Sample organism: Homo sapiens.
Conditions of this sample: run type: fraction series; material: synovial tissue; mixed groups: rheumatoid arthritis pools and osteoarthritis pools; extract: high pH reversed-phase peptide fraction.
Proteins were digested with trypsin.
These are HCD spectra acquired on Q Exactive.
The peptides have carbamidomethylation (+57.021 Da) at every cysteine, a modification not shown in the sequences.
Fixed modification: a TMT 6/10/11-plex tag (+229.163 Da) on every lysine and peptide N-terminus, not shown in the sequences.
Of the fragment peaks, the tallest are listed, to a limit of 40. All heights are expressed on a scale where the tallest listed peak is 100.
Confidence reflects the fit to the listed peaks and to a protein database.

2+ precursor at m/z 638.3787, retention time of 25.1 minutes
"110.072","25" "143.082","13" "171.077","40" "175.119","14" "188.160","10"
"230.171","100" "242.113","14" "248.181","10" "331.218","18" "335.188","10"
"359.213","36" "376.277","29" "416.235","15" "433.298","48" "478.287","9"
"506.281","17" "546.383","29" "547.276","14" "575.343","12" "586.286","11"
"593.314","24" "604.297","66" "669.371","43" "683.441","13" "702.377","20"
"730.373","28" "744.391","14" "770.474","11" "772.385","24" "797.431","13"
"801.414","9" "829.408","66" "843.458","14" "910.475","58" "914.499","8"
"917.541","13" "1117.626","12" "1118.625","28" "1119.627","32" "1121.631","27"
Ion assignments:
mz,ion
376.277,y1+ +K
433.298,y2+ +G
546.383,y3+ +L
683.441,y4+ +H
770.474,y5+ +S
917.541,y6+ +F
359.213,b1+ +E
506.281,b2+ +F
593.314,b3+ +S
730.373,b4+ +H
843.458,b5+ +L
331.218,a1+
478.287,a2+
702.377,a4+
110.072,Imm-H
230.171,whole tag
ID: EFSHLGK
Probability correct: 99%
Chemical formula: C53[13C]8H96N12[15N]2O15
Calculated monoisotopic mass: 1274.7389 Da
Error: +3.1 ppm
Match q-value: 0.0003
Protein match: Vitamin D-binding protein (GC, P02774)
Position in protein: 31-37
Protein's organism: Homo sapiens
Observed mass: 1274.743 Da
Residues whose order the peaks leave open: none